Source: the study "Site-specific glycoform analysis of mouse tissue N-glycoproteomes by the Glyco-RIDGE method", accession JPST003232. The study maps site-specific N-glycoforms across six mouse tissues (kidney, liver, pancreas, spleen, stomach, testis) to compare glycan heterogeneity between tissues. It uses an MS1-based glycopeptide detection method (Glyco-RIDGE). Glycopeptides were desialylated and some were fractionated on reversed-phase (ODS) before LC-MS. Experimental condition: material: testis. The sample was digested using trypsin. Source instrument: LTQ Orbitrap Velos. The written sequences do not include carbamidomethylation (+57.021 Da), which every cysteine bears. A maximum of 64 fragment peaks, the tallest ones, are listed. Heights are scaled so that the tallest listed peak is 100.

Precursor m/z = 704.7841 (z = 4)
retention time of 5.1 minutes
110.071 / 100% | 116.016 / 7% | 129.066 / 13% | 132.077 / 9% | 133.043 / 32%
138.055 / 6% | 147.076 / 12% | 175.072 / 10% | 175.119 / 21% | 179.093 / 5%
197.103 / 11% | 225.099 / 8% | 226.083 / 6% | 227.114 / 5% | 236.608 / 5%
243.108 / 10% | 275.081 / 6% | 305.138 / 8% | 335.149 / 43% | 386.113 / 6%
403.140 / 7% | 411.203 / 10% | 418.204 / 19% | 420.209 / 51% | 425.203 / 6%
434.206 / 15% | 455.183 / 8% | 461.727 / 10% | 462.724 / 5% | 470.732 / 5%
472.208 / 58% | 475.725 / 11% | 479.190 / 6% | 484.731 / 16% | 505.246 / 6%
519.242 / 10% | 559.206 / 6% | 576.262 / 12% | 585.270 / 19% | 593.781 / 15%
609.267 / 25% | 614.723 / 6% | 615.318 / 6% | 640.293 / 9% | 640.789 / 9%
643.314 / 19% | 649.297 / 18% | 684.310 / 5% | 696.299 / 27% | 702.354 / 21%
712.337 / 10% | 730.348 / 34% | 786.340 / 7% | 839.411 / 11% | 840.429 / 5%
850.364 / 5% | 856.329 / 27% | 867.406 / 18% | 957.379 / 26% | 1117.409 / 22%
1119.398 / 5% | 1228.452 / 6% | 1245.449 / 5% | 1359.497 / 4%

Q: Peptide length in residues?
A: The peptide has 23 residues.

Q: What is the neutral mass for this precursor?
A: 2815.107 Da, obtained as 4 × (m/z − 1.00728).

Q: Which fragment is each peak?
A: y(1) +R at 175.119, y(2) +C at 335.149, y(3) +H at 472.208, y(3)²⁺ at 236.608, y(4) +H at 609.267, y(4)²⁺ at 305.138, y(5) +S at 696.299, y(6) +C at 856.329, y(7) +T at 957.379, y(7)²⁺ at 479.190, y(8) +C at 1117.409, y(8)²⁺ at 559.206, y(10) +NQ at 1359.497, b(2) +SS at 175.072, b(4) +SR at 418.204, b(6) +PQ at 643.314, b(7) +S at 730.348, b(8) +H at 867.406, b(8)²⁺ at 434.206, b(9)²⁺ +T at 484.731, b(11)²⁺ +SN at 585.270, b(12)²⁺ +Q at 649.297, b(14)²⁺ +CN at 786.340, b(15)²⁺ +Q at 850.364, y(3)-NH3 at 455.183, y(9)-NH3²⁺ at 614.723, b(7)-H2O at 712.337, b(8)-H2O²⁺ at 425.203, b(9)-H2O²⁺ at 475.725, b(10)-H2O²⁺ at 519.242, b(11)-H2O²⁺ at 576.262, b(12)-H2O²⁺ at 640.293, b(12)-NH3²⁺ at 640.789, a(2) at 147.076, a(6) at 615.318, a(7) at 702.354, a(8) at 839.411, SH-CO internal at 197.103, SH internal at 225.099, NQ internal at 243.108, CN internal at 275.081, NQC internal at 403.140, Imm-H at 110.071, Imm-C(cam) at 133.043

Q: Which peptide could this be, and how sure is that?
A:
1. SSSRPQSHTSNQCNQCTCSHHCR, probability 99%

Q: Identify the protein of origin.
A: Nuclear transition protein 2 (Tnp2, P11378), residues 17 to 39.

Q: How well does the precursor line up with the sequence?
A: Since the calculated m/z is 704.7858, the error works out to -2.4 ppm.